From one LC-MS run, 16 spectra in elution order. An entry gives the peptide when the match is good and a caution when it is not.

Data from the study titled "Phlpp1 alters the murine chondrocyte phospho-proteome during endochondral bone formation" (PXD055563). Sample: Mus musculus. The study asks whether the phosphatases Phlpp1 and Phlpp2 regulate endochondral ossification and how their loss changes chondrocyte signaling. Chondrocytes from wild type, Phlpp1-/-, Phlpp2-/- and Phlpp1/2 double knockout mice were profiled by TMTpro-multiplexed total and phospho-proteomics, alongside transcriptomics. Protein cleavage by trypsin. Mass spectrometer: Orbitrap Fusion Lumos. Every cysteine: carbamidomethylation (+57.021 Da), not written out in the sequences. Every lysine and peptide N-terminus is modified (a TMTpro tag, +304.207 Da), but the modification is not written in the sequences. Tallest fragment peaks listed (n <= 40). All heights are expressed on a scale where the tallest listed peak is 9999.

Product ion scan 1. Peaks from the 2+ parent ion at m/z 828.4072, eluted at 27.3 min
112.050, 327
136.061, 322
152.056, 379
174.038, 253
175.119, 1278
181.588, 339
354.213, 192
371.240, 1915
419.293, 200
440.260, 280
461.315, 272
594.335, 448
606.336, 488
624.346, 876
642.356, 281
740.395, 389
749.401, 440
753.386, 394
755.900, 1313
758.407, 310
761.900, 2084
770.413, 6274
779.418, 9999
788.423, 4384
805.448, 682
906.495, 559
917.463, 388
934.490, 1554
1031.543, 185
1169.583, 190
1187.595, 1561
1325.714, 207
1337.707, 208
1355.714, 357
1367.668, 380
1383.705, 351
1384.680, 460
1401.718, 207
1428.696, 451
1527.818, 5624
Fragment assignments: y1 +R = 175.119, y3 +PV = 371.240, b1 +R = 461.315, b4 +NTE = 805.448, b5 +E = 934.490, b6 +P = 1031.543, y3-NH3 = 354.213, y4-H3PO4 = 440.260, y6-H3PO4 = 624.346, y7-H3PO4 = 753.386, b4-NH3 = 788.423, b5-NH3 = 917.463, b8-H3PO4 = 1187.595, b10-H3PO4 = 1383.705, a5 = 906.495, p-H3PO4²⁺ = 779.418
Peptide: RNTEEPSS(ph)PVR
Estimated confidence: 95%
Calculated mass: 1654.8001 Da
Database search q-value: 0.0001
Observed mass: 1654.800 Da
Residues whose order the peaks leave open: N2-E4, S7-S8, P9-V10

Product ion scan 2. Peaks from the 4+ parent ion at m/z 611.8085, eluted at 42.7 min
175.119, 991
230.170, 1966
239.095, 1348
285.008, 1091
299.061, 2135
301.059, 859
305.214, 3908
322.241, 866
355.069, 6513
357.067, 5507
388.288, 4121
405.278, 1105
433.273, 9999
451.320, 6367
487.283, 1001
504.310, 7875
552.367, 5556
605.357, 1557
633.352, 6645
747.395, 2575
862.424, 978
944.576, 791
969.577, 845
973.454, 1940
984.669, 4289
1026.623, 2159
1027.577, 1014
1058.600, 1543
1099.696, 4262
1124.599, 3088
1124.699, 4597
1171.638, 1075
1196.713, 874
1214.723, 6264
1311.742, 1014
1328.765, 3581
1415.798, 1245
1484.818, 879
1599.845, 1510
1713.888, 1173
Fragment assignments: y1 +K = 451.320, y2 +T = 552.367, y3 +K = 984.669, y4 +D = 1099.696, y5 +D = 1214.723, y6 +N = 1328.765, y7 +S = 1415.798, b1 +Q = 433.273, b2 +A = 504.310, b3 +E = 633.352, b4 +N = 747.395, b5 +D = 862.424, y5-H2O = 1196.713, y6-NH3 = 1311.742, y8-H3PO4 = 1484.818, y9-H3PO4 = 1599.845, y10-H3PO4 = 1713.888, b2-NH3 = 487.283, a1 = 405.278, a3 = 605.357, cleaved tag = 305.214
Peptide: QAENDS(ph)SNDDKTK
Estimated confidence: 80%
Other candidates: QAENDSS(ph)NDDKTK, probability 20%
Localization is not certain.
Observed mass: 2443.205 Da

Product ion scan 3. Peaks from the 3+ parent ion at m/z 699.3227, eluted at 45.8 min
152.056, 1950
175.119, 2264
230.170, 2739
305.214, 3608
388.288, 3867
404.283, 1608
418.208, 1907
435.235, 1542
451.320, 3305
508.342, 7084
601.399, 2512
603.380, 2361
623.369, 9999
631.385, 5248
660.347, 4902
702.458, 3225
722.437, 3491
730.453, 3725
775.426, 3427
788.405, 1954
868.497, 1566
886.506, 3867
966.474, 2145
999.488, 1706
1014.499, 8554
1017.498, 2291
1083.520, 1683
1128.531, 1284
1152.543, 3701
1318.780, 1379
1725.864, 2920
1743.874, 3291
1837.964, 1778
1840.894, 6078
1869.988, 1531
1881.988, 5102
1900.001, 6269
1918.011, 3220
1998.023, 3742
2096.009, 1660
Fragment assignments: y1 +R = 175.119, y3 +PY = 435.235, y5 +PQ = 660.347, y6 +Q = 788.405, y8 +PE = 1014.499, y3-NH3 = 418.208, y9-H3PO4 = 1083.520, b3-H3PO4 = 631.385, b4-H3PO4 = 730.453, cleaved tag = 305.214
Peptide: RTS(ph)VSS(ph)PEQPQPYR
Estimated confidence: 45%
Other candidates: RTSVS(ph)S(ph)PEQPQPYR, probability 30%; RT(ph)SVSS(ph)PEQPQPYR, probability 20%
Localization is not certain.
Observed mass: 2094.946 Da

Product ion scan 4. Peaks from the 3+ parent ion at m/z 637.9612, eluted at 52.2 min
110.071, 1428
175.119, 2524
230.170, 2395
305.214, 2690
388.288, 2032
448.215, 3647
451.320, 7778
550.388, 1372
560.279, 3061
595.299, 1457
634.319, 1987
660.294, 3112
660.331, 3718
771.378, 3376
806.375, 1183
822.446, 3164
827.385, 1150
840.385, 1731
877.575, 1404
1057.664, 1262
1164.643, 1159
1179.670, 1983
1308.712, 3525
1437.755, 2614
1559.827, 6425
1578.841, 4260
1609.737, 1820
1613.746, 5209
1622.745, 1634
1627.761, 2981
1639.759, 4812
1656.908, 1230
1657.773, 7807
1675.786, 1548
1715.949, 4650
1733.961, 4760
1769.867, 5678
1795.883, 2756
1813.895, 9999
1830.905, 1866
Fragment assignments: y1 +R = 175.119, y5 = 560.279, b14-H3PO4 = 1639.759, cleaved tag = 305.214
Peptide: MFGGS(ph)GTSSRPSSNR
Estimated confidence: 25%
Other candidates: MFGGSGTSS(ph)RPSSNR, probability 15%; MFGGSGTS(ph)SRPSSNR, probability 10%; MFGGSGT(ph)SSRPSSNR, probability 5%
Localization is not certain.
Observed mass: 1910.862 Da

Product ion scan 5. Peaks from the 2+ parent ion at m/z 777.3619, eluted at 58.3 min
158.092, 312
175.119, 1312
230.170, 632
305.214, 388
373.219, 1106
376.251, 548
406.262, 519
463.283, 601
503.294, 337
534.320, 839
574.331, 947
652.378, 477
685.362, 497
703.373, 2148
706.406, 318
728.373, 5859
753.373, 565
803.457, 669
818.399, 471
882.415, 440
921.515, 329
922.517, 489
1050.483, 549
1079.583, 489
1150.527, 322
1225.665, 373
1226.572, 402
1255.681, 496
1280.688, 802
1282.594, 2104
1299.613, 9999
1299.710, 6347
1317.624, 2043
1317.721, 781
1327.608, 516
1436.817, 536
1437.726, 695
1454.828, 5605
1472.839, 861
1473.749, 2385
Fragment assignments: y1 +R = 175.119, y4 +SQL = 503.294, y5 +A = 574.331, y6 +E = 703.373, y7 +D = 818.399, b1 +T = 406.262, y1-NH3 = 158.092, y6-H2O = 685.362, y9-H3PO4 = 1050.483, b4-H3PO4 = 753.373, b5-H3PO4 = 882.415, p-H3PO4²⁺ = 728.373, cleaved tag = 305.214
Peptide: TYS(ph)DEASQLR
Estimated confidence: 99%
Calculated mass: 1552.7095 Da
Observed mass: 1552.709 Da
Residues whose order the peaks leave open: Y2-S3, S7-L9

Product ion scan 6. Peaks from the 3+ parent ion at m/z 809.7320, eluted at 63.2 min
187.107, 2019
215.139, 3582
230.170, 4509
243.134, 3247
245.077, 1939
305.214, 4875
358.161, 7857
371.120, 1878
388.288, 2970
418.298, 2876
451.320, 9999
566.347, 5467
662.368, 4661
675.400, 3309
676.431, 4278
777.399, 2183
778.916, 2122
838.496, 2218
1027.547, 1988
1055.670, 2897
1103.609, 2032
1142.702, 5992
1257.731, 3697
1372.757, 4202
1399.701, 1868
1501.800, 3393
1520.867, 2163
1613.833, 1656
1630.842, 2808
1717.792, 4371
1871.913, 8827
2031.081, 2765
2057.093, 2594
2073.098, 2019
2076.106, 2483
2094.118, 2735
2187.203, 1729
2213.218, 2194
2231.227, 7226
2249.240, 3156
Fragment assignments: y1 +K = 451.320, y4 +PGA = 676.431, b1 +L = 418.298, y13-H3PO4²⁺ = 778.916, b4-H3PO4 = 675.400, cleaved tag = 305.214
Peptide: LSTS(ph)PATRDEAAS(ph)PGAK
Estimated confidence: 65%
Other candidates: LS(ph)TSPATRDEAAS(ph)PGAK, probability 10%; LST(ph)SPATRDEAAS(ph)PGAK, probability 10%
Localization is not certain.
Observed mass: 2426.174 Da

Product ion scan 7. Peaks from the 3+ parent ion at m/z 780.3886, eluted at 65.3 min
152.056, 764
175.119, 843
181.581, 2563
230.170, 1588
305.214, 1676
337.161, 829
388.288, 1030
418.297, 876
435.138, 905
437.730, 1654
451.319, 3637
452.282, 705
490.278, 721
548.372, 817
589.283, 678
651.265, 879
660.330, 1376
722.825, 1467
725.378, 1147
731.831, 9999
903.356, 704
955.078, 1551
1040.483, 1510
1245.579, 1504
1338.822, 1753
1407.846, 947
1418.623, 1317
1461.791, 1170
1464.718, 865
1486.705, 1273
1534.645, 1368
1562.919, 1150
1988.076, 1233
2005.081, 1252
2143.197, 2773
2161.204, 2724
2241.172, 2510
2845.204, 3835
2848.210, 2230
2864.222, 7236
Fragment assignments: y1 +K = 451.319, b1 +L = 418.297, b11 = 1486.705, cleaved tag = 305.214
Peptide: LTPTT(ph)PESSSTGTEDK
Estimated confidence: 30%
Other candidates: LT(ph)PTTPESSSTGTEDK, probability 15%; LTPT(ph)TPESSSTGTEDK, probability 5%
Localization is not certain.
Observed mass: 2338.144 Da

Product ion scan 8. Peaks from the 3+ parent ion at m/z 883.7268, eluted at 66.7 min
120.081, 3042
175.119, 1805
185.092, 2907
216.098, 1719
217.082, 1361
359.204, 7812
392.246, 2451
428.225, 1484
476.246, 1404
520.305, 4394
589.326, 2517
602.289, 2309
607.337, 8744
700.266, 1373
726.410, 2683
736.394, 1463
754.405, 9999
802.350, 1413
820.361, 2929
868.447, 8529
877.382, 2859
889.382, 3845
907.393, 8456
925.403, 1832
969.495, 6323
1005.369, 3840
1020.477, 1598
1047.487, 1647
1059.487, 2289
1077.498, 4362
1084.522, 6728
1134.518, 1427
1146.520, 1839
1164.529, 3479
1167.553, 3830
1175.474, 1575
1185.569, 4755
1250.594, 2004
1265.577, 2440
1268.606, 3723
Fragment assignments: y1 +R = 175.119, y3 +PS = 359.204, y6 +SSS(ph) = 700.266, y9 +SSM = 1005.369, y11 +GI = 1175.474, b1 +S = 392.246, b2 +Q = 520.305, b3 +S = 607.337, b4 +F = 754.405, b5 +N = 868.447, b6 +T = 969.495, b7 +D = 1084.522, b8 +T = 1185.569, y4-H3PO4 = 428.225, y6-H3PO4 = 602.289, y8-H3PO4 = 820.361, y9-H3PO4 = 907.393, y10-H3PO4 = 1020.477, y11-H3PO4 = 1077.498, y12-H3PO4 = 1164.529, y13-H3PO4 = 1265.577, b3-H2O = 589.326, b4-H2O = 736.394, b8-H2O = 1167.553, b9-H2O = 1268.606, a4 = 726.410, internal PS = 185.092, internal QS = 216.098, internal TD = 217.082, immonium F = 120.081
Peptide: SQSFNTDTTTSGISSMSSS(ph)PSR
Estimated confidence: 95%
Calculated mass: 2648.1598 Da
Observed mass: 2648.159 Da
Residues whose order the peaks leave open: T9-S11, G12-I13, S14-M16, S17-S19, P20-S21

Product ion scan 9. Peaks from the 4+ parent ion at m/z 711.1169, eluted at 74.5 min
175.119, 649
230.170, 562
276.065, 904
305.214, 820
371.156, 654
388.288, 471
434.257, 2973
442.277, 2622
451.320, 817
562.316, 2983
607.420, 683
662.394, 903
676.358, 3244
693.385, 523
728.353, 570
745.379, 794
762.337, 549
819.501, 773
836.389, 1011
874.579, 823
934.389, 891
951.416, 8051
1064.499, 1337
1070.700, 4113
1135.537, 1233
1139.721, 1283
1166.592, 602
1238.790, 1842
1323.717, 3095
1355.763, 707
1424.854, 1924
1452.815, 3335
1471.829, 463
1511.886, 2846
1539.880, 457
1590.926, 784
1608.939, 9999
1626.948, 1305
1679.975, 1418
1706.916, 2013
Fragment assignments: y1 +R = 175.119, y4 +PLG = 442.277, y5 +K = 874.579, y7 +PV = 1070.700, y13 = 1706.916, b1 +E = 434.257, b2 +Q = 562.316, b3 +N = 676.358, b4 +C = 836.389, b5 +D = 951.416, b6 +L = 1064.499, b7 +A = 1135.537, y8-H3PO4 = 1139.721, y9-H3PO4 = 1238.790, y11-H3PO4 = 1424.854, y12-H3PO4 = 1511.886, y13-H3PO4 = 1608.939, y14-H3PO4 = 1679.975, b5-NH3 = 934.389, internal CD = 276.065, internal PSGE = 371.156, cleaved tag = 305.214
Peptide: EQNCDLAPSGEVS(ph)PVKPLGR
Estimated confidence: 99%
Calculated mass: 2840.4389 Da
Observed mass: 2840.438 Da
Residues whose order the peaks leave open: P8-S13, P14-V15, P17-G19

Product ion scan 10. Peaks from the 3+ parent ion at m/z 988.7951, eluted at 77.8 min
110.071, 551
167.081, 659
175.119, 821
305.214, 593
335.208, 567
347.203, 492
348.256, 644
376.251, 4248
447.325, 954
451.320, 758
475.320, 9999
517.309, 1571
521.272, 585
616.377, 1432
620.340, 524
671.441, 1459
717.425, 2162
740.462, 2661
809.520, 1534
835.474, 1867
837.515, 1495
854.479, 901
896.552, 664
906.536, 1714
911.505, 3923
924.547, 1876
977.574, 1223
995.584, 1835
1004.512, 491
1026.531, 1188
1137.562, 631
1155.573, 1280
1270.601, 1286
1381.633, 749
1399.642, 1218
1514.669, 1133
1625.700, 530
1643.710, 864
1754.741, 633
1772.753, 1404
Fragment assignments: y1 +R = 175.119, y3 +TA = 347.203, y5 +VA = 517.309, y6 +V = 616.377, y7 +T = 717.425, y8 +H = 854.479, y9 +G = 911.505, y10 +D = 1026.531, y11 +E = 1155.573, y12 +D = 1270.601, y13 +E = 1399.642, y14 +D = 1514.669, y15 +E = 1643.710, y16 +E = 1772.753, b1 +A = 376.251, b2 +V = 475.320, b4 +PV = 671.441, y11-H2O = 1137.562, y13-H2O = 1381.633, y15-H2O = 1625.700, y16-H2O = 1754.741, b5-H3PO4 = 740.462, b6-H3PO4 = 837.515, b7-H3PO4 = 924.547, b7-H2O = 1004.512, b8-H3PO4 = 995.584, a1 = 348.256, a2 = 447.325, immonium H = 110.071, cleaved tag = 305.214
Peptide: AVPVS(ph)PSAVEEDEDEDGHTVVATAR
Estimated confidence: 95%
Calculated mass: 2963.3722 Da
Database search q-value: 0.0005
Observed mass: 2963.363 Da
Residues whose order the peaks leave open: P3-V4, S5-V9, V21-A22, T23-A24

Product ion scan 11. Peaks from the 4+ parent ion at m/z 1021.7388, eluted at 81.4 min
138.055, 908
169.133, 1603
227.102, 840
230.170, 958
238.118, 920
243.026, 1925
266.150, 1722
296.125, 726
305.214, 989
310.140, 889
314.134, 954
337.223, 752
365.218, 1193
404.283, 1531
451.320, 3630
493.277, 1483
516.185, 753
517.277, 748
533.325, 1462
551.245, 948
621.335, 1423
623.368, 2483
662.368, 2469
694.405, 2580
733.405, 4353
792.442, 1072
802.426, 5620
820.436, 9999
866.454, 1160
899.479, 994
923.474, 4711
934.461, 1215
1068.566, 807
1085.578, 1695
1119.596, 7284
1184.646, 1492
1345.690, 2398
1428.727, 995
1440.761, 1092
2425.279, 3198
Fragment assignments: y1 +K = 451.320, y3 +GD = 623.368, y4 +A = 694.405, y6 +GD = 866.454, y7 +G = 923.474, y9 +PV = 1119.596, y11 +PE = 1345.690, b1 +V = 404.283, b2 +E = 533.325, b3 +E = 662.368, b4 +A = 733.405, b5 +S = 820.436, b8 +PPA = 1085.578, b9 +V = 1184.646, b11 +QQ = 1440.761, y12-H3PO4 = 1428.727, b5-H2O = 802.426, b6-H2O = 899.479, a5 = 792.442, internal PE = 227.102, internal PPA = 266.150, internal PTD-H2O = 296.125, internal PTD = 314.134, internal PPAV = 365.218, internal PPAVQ = 493.277, internal PPAVQQ = 621.335, cleaved tag = 305.214
Peptide: VEEASPPAVQQPTDPAS(ph)PTVATT(ph)PEPVGGDAGDK
Estimated confidence: 60%
Other candidates: VEEASPPAVQQPT(ph)DPASPTVATT(ph)PEPVGGDAGDK, probability 10%; VEEASPPAVQQPTDPASPT(ph)VATT(ph)PEPVGGDAGDK, probability 5%
Localization is not certain.
Observed mass: 4082.926 Da

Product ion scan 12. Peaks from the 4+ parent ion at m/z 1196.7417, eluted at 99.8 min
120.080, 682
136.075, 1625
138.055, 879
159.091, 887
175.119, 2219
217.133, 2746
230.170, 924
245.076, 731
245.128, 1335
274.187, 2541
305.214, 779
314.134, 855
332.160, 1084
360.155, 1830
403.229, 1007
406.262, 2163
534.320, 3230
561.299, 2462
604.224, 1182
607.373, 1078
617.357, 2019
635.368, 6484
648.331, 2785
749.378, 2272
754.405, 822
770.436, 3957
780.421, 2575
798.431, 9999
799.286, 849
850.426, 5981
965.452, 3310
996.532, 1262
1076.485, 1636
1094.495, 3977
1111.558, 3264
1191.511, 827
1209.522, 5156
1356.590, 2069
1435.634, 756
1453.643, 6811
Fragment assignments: y1 +R = 175.119, y2 +V = 274.187, y3 +E = 403.229, y5 +GT = 561.299, y6 +S = 648.331, y7 +T = 749.378, y8 +T = 850.426, y9 +D = 965.452, y10 +E = 1094.495, y11 +D = 1209.522, y12 +F = 1356.590, y13 +P = 1453.643, b1 +T = 406.262, b2 +Q = 534.320, b3 +T = 635.368, b4 +Y = 798.431, b6 +PT = 996.532, b7 +D = 1111.558, y10-H2O = 1076.485, y11-H2O = 1191.511, y13-H2O = 1435.634, b3-H2O = 617.357, b4-H2O = 780.421, a3 = 607.373, a4 = 770.436, internal PF-CO = 217.133, internal DE = 245.076, internal PF = 245.128, internal PTD = 314.134, internal PFS = 332.160, internal PFD = 360.155, internal PFDED = 604.224, immonium F = 120.080, immonium Y = 136.075, immonium W = 159.091, cleaved tag = 305.214
Peptide: TQTYPTDWS(ph)DDESNNPFSSTDANGDSNPFDEDTTSGTEVR
Estimated confidence: 20%
Other candidates: TQTYPTDWSDDESNNPFSSTDANGDS(ph)NPFDEDTTSGTEVR, probability 15%; TQTYPTDWSDDESNNPFS(ph)STDANGDSNPFDEDTTSGTEVR, probability 15%; TQTYPTDWSDDESNNPFSS(ph)TDANGDSNPFDEDTTSGTEVR, probability 15%
Localization is not certain.
Observed mass: 4782.938 Da

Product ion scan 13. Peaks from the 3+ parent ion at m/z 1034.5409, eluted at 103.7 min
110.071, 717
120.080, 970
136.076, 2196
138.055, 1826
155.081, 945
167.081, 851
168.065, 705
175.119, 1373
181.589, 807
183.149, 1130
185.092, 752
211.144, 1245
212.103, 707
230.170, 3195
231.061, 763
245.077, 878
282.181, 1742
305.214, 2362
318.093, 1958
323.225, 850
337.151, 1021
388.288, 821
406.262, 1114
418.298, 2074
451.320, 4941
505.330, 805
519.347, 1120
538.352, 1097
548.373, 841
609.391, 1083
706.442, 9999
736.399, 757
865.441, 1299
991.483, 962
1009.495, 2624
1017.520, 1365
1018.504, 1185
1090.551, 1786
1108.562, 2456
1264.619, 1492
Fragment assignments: y1 +K = 451.320, y2 +S = 538.352, y3 +A = 609.391, y4 +P = 706.442, b1 +L = 418.298, b2 +S = 505.330, b4 +AC = 736.399, b5 +E = 865.441, b7 +GS = 1009.495, b8 +V = 1108.562, b7-H2O = 991.483, b8-H2O = 1090.551, b10-H3PO4 = 1264.619, a3 = 548.373, internal GP = 155.081, internal PS-H2O = 167.081, internal PL-CO = 183.149, internal PS = 185.092, internal PL = 211.144, internal PLA = 282.181, cleaved tag = 305.214
Peptide: LSACEGSVSS(ph)PTLGPSSPLAIPASK
Estimated confidence: 50%
Other candidates: LSACEGSVSSPTLGPSS(ph)PLAIPASK, probability 20%; LSACEGSVS(ph)SPTLGPSSPLAIPASK, probability 10%; LSACEGSVSSPTLGPS(ph)SPLAIPASK, probability 5%
Localization is not certain.
Observed mass: 3100.601 Da

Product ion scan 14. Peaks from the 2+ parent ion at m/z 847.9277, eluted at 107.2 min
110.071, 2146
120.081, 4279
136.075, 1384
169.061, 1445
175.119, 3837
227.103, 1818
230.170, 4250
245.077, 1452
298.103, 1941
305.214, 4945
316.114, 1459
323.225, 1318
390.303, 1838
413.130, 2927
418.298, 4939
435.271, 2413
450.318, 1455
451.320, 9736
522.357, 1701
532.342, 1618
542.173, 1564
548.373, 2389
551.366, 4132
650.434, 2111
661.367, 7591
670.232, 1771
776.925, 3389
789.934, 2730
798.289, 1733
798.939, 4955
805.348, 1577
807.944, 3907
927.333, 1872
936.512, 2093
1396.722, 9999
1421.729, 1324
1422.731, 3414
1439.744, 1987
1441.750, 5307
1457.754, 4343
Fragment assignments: y1 +R = 175.119, y3 +IF = 435.271, y5 +PE = 661.367, b1 +L = 418.298, b2 +N = 532.342, b6-H3PO4 = 936.512, a1 = 390.303, p-H3PO4²⁺ = 798.939, immonium F = 120.081, cleaved tag = 305.214
Peptide: LNFSTS(ph)PEIFR
Estimated confidence: 55%
Other candidates: LNFS(ph)TSPEIFR, probability 30%; LNFST(ph)SPEIFR, probability 10%
Localization is not certain.
Observed mass: 1693.841 Da

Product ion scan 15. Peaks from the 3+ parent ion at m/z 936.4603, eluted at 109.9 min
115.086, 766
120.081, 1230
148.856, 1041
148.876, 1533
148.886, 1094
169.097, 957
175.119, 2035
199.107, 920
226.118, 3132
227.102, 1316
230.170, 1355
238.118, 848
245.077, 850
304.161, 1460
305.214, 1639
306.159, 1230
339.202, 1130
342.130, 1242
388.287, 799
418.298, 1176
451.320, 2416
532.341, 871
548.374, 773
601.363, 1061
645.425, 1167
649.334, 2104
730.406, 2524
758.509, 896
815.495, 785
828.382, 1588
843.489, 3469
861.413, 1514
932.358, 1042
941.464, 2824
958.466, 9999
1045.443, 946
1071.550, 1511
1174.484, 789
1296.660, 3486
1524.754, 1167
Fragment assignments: y1 +R = 175.119, y2 +M = 306.159, y5 +TLE = 649.334, y7 +PD = 861.413, y8 +P = 958.466, y9 +L = 1071.550, y11 +PQ = 1296.660, y13 +PM = 1524.754, b5 = 828.382, b6 +L = 941.464, b4-H3PO4 = 601.363, b5-H3PO4 = 730.406, b6-H3PO4 = 843.489, internal PA = 169.097, internal PQ = 226.118, internal PQL = 339.202, cleaved tag = 305.214
Peptide: AGS(ph)VELPASSPMPQLPPDTLEMR
Estimated confidence: 98%
Calculated mass: 2806.3607 Da
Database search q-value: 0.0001
Observed mass: 2806.359 Da
Residues whose order the peaks leave open: A1-E5, P7-S10, P11-M12, P13-Q14, P17-D18, T19-E21

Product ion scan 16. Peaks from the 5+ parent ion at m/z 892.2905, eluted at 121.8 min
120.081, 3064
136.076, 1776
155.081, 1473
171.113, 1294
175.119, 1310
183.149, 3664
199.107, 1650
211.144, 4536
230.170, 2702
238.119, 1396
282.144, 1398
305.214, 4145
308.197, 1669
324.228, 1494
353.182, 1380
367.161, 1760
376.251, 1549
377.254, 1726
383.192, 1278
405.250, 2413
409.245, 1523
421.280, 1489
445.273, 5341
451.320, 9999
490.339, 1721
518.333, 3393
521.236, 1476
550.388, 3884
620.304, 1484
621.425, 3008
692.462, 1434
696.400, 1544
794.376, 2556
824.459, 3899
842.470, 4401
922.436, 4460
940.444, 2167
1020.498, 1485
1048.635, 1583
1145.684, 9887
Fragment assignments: y1 +K = 451.320, y2 +V = 550.388, y3 +A = 621.425, y4 +A = 692.462, y8 = 1048.635, y9 +P = 1145.684, b1 +A = 376.251, b6 = 940.444, b2-H3PO4 = 445.273, b5-H2O = 794.376, b6-H3PO4 = 842.470, b6-H2O = 922.436, internal PG = 155.081, internal AV = 171.113, internal PL-CO = 183.149, internal TP = 199.107, internal PL = 211.144, internal PPS = 282.144, internal PPL = 308.197, internal PLL = 324.228, internal TPGP = 353.182, internal PGPD = 367.161, internal PPST = 383.192, internal PPPL = 405.250, internal PTPL = 409.245, internal PPLL = 421.280, internal PPPLL = 518.333, cleaved tag = 305.214
Peptide: AS(ph)PATQPPPLLPPSTPGPDATVVGSAPTPLLPPSATAAVK
Estimated confidence: 60%
Observed mass: 4456.416 Da